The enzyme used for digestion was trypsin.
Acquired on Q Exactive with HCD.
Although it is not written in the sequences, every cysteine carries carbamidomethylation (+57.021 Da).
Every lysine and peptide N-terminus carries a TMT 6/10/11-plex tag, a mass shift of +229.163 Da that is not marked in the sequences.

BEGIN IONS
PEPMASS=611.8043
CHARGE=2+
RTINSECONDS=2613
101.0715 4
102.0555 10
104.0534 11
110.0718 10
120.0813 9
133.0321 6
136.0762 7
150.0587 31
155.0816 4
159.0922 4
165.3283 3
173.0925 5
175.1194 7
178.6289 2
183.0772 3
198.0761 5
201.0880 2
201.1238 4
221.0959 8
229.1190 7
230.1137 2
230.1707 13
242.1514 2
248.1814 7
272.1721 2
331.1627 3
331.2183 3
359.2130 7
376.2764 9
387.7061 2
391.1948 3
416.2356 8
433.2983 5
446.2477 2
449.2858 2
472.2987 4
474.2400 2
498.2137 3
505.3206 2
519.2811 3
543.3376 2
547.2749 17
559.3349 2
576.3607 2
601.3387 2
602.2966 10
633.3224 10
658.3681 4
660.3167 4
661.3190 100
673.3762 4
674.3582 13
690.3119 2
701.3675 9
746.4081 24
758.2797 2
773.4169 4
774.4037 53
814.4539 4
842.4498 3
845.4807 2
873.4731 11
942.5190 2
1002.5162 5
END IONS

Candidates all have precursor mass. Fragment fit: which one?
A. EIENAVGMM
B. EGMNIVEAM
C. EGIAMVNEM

B, which is EGMNIVEAM.

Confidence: secure
Fragment annotation:
* 102.06 = imm(E)
* 104.05 = imm(M)
* 150.06 = y1
* 173.09 = internal-EA-CO
* 183.08 = internal-EA-H2O
* 201.09 = internal-EA
* 201.12 = internal-VE-CO
* 221.10 = y2
* 229.12 = internal-VE
* 230.17 = tag ion
* 331.22 = a1
* 359.21 = b1
* 416.24 = b2
* 519.28 = a3
* 547.27 = b3
* 633.32 = a4
* 661.32 = b4
* 746.41 = a5
* 774.40 = b5
* 845.48 = a6
* 873.47 = b6
* 1002.52 = b7